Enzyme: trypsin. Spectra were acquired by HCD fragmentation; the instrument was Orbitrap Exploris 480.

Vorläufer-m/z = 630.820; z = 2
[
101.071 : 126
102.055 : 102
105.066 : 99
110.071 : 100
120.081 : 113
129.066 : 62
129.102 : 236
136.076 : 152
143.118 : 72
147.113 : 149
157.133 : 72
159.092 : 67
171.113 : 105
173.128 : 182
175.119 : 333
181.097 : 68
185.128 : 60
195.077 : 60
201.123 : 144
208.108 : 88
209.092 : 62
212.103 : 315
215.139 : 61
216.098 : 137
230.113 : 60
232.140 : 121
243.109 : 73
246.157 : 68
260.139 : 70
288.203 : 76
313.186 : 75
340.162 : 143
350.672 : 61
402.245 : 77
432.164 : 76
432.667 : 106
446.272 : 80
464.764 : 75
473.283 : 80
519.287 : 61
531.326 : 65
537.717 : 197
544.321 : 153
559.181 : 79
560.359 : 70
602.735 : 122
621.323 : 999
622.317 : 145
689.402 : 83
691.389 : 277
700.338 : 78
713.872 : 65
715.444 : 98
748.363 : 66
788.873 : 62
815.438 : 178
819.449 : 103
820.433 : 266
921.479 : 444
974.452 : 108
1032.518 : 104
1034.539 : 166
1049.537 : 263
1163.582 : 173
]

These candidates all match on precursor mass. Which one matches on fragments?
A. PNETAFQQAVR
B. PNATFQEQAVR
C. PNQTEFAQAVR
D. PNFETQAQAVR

PNQTEFAQAVR (C). Series b and y, matched ions: 6 for A, 5 for B, 10 for C and 6 for D.

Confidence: high
Fragment matches:
101.07 imm(Q)
102.06 imm(E)
120.08 imm(F)
175.12 y1
195.08 b2-NH3
212.10 b2
340.16 b3
473.28 y4
544.32 y5
691.39 y6
820.43 y7
921.48 y8
1032.52 y9-NH3
1049.54 y9
1163.58 y10